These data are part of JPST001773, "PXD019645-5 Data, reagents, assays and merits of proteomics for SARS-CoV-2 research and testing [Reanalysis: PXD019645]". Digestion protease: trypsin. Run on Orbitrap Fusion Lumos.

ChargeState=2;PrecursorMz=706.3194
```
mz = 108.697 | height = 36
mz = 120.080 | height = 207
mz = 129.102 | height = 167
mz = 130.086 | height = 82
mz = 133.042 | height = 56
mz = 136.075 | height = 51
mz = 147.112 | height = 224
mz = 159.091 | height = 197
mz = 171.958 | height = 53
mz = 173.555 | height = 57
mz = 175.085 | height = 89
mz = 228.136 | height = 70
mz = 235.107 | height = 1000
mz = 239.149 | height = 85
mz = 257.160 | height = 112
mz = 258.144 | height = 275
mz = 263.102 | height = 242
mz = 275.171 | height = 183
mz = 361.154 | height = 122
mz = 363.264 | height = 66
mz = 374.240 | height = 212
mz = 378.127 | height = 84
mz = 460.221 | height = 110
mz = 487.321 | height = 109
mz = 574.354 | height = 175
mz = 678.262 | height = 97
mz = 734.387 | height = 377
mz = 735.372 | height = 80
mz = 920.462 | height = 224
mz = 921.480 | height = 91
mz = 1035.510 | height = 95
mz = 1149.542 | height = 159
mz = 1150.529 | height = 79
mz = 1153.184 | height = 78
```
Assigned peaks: 147.112 -> y1, 275.171 -> y2, 374.240 -> y3, 487.321 -> y4, 574.354 -> y5, 734.387 -> y6, 920.462 -> y7, 1149.542 -> y9, 263.102 -> b2, 378.127 -> b3, 129.102 -> y1-H2O, 130.086 -> y1-NH3, 257.160 -> y2-H2O, 258.144 -> y2-NH3, 235.107 -> a2, 228.136 -> internal VQ, 361.154 -> internal C(cam)SL, 460.221 -> internal C(cam)SLV, 120.080 -> Imm-F, 133.042 -> Imm-C(cam), 159.091 -> Imm-W
Matches:
* DFDNWC(cam)SLVQK (prob. 0.99)
Calculated mass: 1410.6238 Da
Precursor mass error: +0.3 ppm
Share of listed intensity explained: 82%
Bond coverage: 9 of 10
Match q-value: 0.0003
Measured neutral mass: 1410.624 Da
Order not fixed by the main ion series: D1-F2